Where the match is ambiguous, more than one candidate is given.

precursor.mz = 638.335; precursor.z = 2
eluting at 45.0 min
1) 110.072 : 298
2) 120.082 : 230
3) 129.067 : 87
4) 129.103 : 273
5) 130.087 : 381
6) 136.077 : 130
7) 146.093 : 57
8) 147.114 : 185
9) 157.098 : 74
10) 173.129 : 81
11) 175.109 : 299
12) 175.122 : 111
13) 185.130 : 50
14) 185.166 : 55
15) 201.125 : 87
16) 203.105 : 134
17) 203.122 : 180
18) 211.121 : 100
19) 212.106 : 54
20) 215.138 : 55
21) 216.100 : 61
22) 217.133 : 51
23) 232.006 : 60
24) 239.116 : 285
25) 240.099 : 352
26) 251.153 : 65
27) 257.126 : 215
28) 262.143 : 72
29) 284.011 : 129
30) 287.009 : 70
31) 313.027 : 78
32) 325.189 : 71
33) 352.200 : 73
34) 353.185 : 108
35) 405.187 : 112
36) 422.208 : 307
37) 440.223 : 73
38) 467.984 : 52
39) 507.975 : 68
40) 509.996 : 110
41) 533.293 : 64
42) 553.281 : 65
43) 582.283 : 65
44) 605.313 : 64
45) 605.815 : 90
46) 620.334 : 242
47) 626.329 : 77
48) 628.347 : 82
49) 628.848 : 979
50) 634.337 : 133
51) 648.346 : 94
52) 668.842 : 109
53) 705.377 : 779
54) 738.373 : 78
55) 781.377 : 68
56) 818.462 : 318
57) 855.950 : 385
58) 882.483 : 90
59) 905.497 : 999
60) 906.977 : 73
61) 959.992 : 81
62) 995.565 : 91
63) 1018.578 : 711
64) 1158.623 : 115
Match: QQISLATQMVR picked at isotope +1
P(correct): 0.90
Formula: C53H95N17O17S | Theoretical neutral mass: 1273.6813 Da | Protein's organism: Homo sapiens | Residues whose order the peaks leave open: Q8-V10
Assignments: {"y8": 905.50, "p-H2O++": 628.85, "y6": 705.38, "y9": 1018.58, "b2-NH3": 240.10, "y7": 818.46, "b2-H2O": 239.12, "b2": 257.13, "y5": 634.34, "y1": 175.12, "y6++": 353.19, "internal IS": 201.13, "internal IS-CO": 173.13, "b4-NH3": 440.22, "b3-H2O": 352.20, "y4": 533.29, "internal LA": 185.13}

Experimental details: Sample organism: Homo sapiens. Proteins were digested with trypsin. Fragmentation used: HCD.